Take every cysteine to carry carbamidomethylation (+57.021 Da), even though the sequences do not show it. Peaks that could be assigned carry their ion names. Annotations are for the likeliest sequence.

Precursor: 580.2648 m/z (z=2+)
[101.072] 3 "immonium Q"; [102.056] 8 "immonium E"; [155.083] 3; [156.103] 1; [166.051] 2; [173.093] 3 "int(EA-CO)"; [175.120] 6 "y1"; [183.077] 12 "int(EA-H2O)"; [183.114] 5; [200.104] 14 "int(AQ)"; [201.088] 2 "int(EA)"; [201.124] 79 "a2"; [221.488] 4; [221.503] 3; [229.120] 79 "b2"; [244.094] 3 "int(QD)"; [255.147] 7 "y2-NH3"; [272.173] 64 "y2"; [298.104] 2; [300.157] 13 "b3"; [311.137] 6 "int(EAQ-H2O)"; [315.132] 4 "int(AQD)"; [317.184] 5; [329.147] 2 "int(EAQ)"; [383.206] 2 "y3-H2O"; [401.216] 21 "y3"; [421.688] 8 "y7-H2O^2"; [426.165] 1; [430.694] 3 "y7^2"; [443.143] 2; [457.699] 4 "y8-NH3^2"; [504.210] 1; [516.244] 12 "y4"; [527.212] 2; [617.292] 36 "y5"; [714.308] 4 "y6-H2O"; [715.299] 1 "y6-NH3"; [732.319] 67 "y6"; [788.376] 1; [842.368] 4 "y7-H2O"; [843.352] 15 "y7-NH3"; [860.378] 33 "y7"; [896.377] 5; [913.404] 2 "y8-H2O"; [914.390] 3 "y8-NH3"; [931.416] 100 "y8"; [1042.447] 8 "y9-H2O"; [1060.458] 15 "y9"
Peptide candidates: {"VEAQDTDEPR": 0.99}
PTMs: none
Elemental formula: C46H74N14O21
Theoretical neutral mass: 1158.5153 Da
Precursor mass error: -0.2 ppm
Intensity explained: 94%
Bond coverage: 9 of 9

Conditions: This sample is of Homo sapiens origin. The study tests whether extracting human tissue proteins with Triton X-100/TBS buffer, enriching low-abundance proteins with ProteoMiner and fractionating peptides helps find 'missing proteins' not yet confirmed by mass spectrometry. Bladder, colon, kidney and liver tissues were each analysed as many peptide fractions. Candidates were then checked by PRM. Sample details: material: kidney tissue; method: LC-MS/MS, Q Exactive HF. Fragmentation = HCD.